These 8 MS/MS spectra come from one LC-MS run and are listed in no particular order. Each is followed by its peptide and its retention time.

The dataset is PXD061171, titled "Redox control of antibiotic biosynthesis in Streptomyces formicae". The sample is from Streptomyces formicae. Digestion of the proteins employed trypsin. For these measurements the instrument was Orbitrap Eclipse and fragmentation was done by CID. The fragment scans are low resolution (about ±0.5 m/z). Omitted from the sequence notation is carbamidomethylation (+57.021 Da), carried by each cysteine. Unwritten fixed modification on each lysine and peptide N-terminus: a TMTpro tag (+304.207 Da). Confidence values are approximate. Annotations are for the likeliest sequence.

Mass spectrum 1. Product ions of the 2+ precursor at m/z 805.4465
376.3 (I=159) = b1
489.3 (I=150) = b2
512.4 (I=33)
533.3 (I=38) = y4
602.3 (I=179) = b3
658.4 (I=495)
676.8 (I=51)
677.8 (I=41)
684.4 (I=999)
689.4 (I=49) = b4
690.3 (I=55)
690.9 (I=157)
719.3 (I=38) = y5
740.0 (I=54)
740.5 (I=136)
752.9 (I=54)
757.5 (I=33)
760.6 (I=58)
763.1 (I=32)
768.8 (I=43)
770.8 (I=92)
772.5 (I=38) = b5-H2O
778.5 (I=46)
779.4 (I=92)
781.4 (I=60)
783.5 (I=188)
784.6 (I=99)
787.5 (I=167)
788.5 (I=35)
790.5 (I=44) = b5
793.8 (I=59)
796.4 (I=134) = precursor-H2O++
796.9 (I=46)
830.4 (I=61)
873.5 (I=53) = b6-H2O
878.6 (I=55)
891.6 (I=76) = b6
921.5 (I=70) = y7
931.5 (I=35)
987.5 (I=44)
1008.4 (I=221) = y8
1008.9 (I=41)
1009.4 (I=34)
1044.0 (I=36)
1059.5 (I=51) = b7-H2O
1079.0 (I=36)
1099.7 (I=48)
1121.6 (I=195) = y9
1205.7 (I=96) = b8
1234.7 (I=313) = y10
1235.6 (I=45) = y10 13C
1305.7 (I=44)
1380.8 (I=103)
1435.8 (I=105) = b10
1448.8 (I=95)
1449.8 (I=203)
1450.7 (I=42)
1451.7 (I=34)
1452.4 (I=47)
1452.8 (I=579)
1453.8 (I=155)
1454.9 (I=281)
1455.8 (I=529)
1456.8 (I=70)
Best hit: ALLSTTWQTER
Posterior probability: 99%
Runners-up: none in contention
Elution time: 73.9 minutes

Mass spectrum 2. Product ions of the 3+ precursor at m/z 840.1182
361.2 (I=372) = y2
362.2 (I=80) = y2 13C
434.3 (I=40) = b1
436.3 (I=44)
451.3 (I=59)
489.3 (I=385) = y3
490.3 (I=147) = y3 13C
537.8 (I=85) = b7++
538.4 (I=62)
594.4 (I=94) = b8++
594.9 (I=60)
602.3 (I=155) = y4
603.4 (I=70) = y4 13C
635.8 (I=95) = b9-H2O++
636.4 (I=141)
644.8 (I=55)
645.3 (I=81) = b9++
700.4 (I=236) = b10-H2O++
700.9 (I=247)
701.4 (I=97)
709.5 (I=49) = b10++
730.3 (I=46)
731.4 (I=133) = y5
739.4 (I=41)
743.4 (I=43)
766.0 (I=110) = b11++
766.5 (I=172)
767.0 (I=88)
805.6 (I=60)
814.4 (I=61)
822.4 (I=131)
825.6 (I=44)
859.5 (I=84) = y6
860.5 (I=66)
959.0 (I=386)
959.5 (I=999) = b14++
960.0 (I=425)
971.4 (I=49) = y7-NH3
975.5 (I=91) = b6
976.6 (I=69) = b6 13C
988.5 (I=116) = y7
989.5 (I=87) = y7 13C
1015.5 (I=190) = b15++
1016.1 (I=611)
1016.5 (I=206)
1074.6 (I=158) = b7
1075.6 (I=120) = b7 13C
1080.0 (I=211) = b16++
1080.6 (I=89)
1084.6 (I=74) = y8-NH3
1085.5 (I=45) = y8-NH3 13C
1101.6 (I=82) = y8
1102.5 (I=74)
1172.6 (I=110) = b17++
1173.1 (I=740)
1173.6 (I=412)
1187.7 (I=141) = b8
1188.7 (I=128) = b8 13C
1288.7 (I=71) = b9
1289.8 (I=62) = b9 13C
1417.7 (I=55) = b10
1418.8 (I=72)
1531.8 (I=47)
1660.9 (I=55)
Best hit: ELLDAEVLTELEQELQWR
Posterior probability: 99%
Runners-up: none in contention
Elution time: 111.2 minutes

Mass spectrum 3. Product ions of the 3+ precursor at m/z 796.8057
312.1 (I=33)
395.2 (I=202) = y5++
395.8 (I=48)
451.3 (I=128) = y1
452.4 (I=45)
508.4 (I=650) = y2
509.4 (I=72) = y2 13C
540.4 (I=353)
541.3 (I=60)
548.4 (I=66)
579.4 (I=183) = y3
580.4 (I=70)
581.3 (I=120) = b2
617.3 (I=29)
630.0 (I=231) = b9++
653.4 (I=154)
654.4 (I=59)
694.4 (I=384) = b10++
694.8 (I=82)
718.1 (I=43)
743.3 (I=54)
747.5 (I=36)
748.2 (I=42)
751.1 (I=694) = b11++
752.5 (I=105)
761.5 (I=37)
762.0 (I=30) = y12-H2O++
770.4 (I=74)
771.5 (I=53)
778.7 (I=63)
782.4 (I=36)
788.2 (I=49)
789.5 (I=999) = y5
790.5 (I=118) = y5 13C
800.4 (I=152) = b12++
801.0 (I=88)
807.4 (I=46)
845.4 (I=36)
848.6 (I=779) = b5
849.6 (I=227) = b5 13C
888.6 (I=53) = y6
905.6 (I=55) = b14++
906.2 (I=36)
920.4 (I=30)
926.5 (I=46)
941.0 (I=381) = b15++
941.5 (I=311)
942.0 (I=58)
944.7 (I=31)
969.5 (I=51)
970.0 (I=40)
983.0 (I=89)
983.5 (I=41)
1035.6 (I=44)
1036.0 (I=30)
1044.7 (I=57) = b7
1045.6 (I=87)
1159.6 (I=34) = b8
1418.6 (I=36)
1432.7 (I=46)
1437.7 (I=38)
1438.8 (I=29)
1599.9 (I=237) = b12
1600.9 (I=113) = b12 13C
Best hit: FEPGIPVDVELVPLAGK
Posterior probability: 99%
Runners-up: none in contention
Elution time: 101.0 minutes

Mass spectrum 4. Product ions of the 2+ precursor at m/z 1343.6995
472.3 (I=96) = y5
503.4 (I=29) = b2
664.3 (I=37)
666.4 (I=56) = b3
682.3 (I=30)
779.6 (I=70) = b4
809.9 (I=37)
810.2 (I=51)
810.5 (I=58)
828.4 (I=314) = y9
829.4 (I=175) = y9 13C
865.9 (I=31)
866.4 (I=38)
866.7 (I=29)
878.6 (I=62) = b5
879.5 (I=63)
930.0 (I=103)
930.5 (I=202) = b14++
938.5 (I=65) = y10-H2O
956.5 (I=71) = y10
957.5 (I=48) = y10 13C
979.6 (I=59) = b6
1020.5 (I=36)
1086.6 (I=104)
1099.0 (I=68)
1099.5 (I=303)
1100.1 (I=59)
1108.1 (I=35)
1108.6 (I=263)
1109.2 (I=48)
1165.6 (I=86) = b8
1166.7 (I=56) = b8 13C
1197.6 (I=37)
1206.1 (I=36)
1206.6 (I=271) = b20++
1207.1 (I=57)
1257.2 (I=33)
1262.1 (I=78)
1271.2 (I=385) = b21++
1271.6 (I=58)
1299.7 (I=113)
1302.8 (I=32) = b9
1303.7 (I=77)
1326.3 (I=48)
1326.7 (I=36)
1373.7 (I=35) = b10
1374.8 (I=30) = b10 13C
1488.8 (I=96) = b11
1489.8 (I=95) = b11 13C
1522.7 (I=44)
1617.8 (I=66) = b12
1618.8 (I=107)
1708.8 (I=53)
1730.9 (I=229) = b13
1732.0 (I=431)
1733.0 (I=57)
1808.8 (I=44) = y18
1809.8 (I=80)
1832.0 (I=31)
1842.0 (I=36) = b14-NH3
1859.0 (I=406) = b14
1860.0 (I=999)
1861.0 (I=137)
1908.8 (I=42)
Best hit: VVYLVTGEHADEIQPTGTPVEGA
Posterior probability: 99%
Runners-up: none in contention
Elution time: 83.3 minutes

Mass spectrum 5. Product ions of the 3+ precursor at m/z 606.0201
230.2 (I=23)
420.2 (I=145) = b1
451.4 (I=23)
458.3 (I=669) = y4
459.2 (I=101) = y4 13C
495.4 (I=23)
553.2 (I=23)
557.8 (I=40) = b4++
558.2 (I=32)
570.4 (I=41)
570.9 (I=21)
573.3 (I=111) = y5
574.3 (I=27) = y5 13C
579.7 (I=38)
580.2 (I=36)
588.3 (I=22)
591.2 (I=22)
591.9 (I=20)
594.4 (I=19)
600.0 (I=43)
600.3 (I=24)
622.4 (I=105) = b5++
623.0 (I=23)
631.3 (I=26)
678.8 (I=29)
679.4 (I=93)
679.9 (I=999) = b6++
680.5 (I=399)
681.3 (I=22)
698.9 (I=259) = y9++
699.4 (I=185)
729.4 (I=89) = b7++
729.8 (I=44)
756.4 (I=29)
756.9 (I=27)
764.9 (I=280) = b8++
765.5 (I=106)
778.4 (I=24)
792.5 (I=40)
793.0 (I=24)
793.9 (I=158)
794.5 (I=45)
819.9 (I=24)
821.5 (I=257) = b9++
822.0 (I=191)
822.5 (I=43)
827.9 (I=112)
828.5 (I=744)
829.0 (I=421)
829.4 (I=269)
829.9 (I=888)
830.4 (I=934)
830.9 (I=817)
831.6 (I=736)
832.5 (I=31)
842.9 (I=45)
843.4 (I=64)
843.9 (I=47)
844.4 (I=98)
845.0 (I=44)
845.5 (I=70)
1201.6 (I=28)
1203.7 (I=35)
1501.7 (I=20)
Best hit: DYVKEDVAIR
Posterior probability: 99%
Runners-up: none in contention
Elution time: 59.9 minutes

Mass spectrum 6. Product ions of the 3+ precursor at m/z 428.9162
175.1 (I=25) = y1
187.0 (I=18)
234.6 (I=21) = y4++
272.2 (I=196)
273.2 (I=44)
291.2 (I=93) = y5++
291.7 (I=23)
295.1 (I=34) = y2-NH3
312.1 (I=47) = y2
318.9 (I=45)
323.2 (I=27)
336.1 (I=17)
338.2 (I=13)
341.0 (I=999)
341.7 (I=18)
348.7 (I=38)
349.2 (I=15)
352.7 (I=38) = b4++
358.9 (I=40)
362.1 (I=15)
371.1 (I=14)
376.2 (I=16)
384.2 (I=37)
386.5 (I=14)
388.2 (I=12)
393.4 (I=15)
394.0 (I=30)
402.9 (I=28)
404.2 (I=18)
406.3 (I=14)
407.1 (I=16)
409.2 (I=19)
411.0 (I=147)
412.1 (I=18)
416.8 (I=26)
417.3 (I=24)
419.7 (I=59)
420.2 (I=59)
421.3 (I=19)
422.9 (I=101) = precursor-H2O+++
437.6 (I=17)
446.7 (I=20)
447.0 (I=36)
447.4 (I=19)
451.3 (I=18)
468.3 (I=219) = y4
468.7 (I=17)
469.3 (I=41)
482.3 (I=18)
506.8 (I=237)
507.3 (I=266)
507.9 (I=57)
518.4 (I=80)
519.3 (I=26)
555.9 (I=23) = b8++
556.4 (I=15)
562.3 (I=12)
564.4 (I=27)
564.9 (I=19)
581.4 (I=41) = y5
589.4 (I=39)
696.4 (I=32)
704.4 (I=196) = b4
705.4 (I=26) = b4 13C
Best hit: AAEQLGVHR
Posterior probability: 99%
Runners-up: none in contention
Elution time: 45.8 minutes

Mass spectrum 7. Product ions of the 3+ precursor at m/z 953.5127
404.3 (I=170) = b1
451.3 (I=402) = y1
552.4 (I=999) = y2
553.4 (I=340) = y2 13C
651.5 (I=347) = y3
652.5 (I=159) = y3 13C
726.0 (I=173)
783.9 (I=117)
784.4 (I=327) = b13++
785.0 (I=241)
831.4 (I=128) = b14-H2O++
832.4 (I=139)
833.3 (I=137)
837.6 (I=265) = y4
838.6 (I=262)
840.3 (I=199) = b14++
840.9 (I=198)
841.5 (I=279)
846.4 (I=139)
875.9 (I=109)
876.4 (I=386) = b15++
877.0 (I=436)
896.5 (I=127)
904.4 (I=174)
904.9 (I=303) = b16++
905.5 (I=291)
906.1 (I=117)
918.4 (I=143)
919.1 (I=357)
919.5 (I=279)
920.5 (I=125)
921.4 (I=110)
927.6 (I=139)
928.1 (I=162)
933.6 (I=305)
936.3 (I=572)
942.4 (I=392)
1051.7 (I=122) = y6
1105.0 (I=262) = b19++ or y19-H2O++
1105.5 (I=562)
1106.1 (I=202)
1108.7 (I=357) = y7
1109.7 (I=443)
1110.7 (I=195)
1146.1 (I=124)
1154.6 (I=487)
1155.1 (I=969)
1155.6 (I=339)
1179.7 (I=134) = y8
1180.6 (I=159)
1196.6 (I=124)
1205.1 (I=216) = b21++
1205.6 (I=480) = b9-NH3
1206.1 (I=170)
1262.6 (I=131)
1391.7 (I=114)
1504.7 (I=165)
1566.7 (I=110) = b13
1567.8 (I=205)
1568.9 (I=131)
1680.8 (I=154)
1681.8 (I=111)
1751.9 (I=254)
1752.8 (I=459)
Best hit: VLDCQGSGTTSGVIAGVDWVTK
Posterior probability: 99%
Runners-up: none in contention
Elution time: 89.5 minutes

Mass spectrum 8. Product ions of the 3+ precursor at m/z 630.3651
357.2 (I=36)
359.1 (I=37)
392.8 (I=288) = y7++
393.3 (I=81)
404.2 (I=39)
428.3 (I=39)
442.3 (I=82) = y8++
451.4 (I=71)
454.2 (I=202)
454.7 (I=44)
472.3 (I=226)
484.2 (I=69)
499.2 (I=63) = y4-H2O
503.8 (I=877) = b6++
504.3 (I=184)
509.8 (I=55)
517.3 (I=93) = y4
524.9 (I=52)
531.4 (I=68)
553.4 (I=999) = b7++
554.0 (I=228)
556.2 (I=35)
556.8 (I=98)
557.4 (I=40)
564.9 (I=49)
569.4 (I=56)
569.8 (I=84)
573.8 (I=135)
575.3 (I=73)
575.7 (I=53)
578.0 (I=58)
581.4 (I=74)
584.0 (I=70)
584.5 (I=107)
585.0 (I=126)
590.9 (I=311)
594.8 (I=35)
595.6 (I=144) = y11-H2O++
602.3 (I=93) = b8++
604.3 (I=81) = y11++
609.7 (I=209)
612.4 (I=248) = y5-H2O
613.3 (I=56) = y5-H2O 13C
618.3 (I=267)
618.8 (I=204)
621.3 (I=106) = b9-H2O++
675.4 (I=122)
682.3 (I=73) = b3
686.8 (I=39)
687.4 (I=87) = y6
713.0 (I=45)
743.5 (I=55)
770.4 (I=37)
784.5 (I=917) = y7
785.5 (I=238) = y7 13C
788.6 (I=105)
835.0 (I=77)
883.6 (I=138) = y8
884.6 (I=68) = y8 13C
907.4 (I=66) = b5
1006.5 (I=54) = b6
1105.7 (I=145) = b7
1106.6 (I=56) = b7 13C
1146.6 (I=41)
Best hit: VYDPQVVPGLLQTR
Posterior probability: 99%
Runners-up: none in contention
Elution time: 83.3 minutes